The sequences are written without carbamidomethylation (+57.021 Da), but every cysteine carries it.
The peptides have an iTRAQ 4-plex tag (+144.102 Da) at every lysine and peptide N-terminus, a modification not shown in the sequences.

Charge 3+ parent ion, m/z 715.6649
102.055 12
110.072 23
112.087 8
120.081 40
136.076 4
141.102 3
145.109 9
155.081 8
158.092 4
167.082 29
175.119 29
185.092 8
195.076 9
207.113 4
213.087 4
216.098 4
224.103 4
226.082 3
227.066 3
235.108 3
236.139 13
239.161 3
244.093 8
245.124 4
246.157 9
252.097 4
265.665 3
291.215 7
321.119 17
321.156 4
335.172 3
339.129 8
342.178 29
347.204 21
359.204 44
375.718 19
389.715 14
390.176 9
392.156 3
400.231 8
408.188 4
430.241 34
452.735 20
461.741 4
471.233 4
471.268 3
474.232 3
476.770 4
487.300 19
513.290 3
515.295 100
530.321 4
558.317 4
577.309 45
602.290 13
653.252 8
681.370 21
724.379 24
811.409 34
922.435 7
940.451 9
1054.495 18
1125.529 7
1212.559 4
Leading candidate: TTPAPS[+79.9663]PGSANESFFAPSR
ID confidence: firm, 99%
Mods: phosphorylation on S6 | Elemental formula: C88[13C]3H138N24[15N]O33P | Error: +1.5 ppm | Explained intensity: 71% | Backbone bonds with an ion: 13 of 18 | Protein match: Mid1-interacting protein 1 (Mid1ip1, Q9CQ20) | Residues: 66-84 | Species: Mus musculus | Stretches of unproven order: P3-A4, P5-G8, P17-S18
Assigned peaks: 102.055 [imm. E]; 112.087 [imm. R-NH3]; 120.081 [imm. F]; 145.109 [cleaved tag]; 155.081 [PG internal]; 158.092 [y1-NH3]; 167.082 [PS-H2O internal]; 175.119 [y1]; 185.092 [PS internal]; 207.113 [y4-NH3²⁺]; 216.098 [GSA internal]; 226.082 [NE-H2O internal]; 235.108 [SF internal]; 244.093 [NE internal]; 245.124 [y2-NH3]; 246.157 [b1]; 342.178 [y3-NH3]; 347.204 [b2]; 359.204 [y3]; 430.241 [y4]; 487.300 [a4]; 515.295 [b4]; 577.309 [y5]; 681.370 [b6-H3PO4]; 724.379 [y6]; 811.409 [y7]; 922.435 [y8-H2O]; 940.451 [y8]; 1054.495 [y9]; 1125.529 [y10]; 1212.559 [y11]

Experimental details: Origin (species): Mus musculus. Proteins were proteolysed with trypsin. The peptides were measured on Q Exactive.